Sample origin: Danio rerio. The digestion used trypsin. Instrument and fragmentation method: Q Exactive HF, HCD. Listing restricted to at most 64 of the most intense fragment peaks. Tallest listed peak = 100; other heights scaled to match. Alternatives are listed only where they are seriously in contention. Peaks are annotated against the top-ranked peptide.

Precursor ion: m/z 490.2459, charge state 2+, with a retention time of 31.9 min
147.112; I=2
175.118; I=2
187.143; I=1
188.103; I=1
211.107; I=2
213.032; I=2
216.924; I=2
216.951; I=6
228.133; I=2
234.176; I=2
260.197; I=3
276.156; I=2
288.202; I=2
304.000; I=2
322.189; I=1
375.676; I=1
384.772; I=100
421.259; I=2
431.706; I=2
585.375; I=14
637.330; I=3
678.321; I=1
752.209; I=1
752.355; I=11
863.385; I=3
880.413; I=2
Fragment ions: 175.118 [y(1) +R], 322.189 [y(2) +F], 421.259 [y(3) +V], 637.330 [y(5) +SE], 752.355 [y(6) +D], 880.413 [y(7) +Q], 228.133 [b(2) +VQ], 863.385 [y(7)-NH3], 431.706 [y(7)-H2O^2], 211.107 [b(2)-NH3]
Leading candidate: VQDSEVFR
Probability correct: 0.99
Mods: none; Calculated mass: 978.4771 Da; Error: +0.2 ppm; Share of listed intensity explained: 17%; Bond coverage: 6 of 7; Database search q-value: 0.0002; Species: Danio rerio; Precursor neutral mass: 978.477 Da; Stretches of unproven order: S4-E5